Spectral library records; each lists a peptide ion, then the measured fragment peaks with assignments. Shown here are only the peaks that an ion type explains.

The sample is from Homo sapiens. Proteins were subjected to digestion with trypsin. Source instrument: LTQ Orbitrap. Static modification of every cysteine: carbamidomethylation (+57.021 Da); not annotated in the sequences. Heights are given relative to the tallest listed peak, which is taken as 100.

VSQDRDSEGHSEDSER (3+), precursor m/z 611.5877
391.20: 18.9 "y3"
430.18: 5.5 "y7^2+"
506.21: 10.5 "y4"
605.58: 3.0 "precursor-H2O^3+"
605.92: 5.1 "precursor-NH3^3+"
635.25: 19.9 "y5"
701.30: 14.8 "b6"
712.78: 3.8 "b13-H2O^2+"
722.29: 100.0 "y6"
815.32: 8.6 "y14-NH3^2+"
823.83: 7.8 "y14^2+"
858.34: 13.7 "y15-H2O^2+"
867.34: 62.1 "y15^2+"
889.39: 9.9 "a8"
917.39: 30.7 "b8"
946.42: 9.0 "a9"
956.40: 6.6 "b9-H2O"
974.41: 81.1 "b9"
Posterior probability: 0.99

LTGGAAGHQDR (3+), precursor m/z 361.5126
290.15: 6.2 "y2"
306.65: 17.0 "y5^2+"
377.68: 7.1 "y7^2+"
418.20: 22.3 "y3"
434.70: 10.1 "y9^2+"
555.26: 39.4 "y4"
612.28: 100.0 "y5"
683.31: 78.8 "y6"
Posterior probability: 0.99